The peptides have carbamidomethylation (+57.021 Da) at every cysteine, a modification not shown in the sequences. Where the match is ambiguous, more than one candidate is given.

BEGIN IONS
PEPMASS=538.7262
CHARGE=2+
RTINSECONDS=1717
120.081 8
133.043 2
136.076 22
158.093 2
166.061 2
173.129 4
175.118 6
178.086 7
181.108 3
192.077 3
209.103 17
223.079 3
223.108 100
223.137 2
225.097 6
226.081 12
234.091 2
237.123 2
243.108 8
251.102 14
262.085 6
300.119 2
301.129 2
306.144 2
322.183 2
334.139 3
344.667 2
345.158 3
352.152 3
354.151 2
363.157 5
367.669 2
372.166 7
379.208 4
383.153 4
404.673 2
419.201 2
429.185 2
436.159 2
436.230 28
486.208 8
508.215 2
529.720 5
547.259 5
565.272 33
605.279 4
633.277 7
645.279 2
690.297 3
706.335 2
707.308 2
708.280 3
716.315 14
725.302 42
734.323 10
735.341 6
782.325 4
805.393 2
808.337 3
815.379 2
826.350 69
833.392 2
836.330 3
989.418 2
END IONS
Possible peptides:
#1 SYTCEGGFR | confident, 99%
Mods: only the fixed ones; Molecular formula: C45H65N13O16S; Theoretical neutral mass: 1075.4393 Da; Mass error: -1.3 ppm; Explained intensity: 70%; Bonds covered: 8 of 8; Protein: Complement factor H (CFH, P08603); Residues: 898-906; Taxon: Homo sapiens; Peptide ends: one end was not made by the enzyme
Peak assignments: a2 (223.108); y7 (826.350); y6 (725.302); y5 (565.272); y4 (436.230); imm(Y) (136.076); b2 (251.102); y8-H2O^2 (486.208); imm(F) (120.081); y1 (175.118); int. TC (262.085); y6^2 (363.157); precursor-H2O^2 (529.720); y5-H2O (547.259); y3 (379.208); y7-H2O (808.337); y6-NH3 (708.280); b3 (352.152); b3-H2O (334.139); imm(C(cam)) (133.043); int. TC-CO (234.091); y1-NH3 (158.093); y6-H2O^2 (354.151); y8 (989.418); y7-H2O^2 (404.673); y2 (322.183); y4-NH3 (419.201)

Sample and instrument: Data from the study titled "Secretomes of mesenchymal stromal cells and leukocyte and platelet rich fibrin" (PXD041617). Source organism: Homo sapiens. The sample: material: L-PRF conditioned medium; extract: conditioned medium, 3 kDa ultrafiltration. The peptides come from proteins digested with trypsin. Instrument: LTQ Orbitrap Elite, HCD.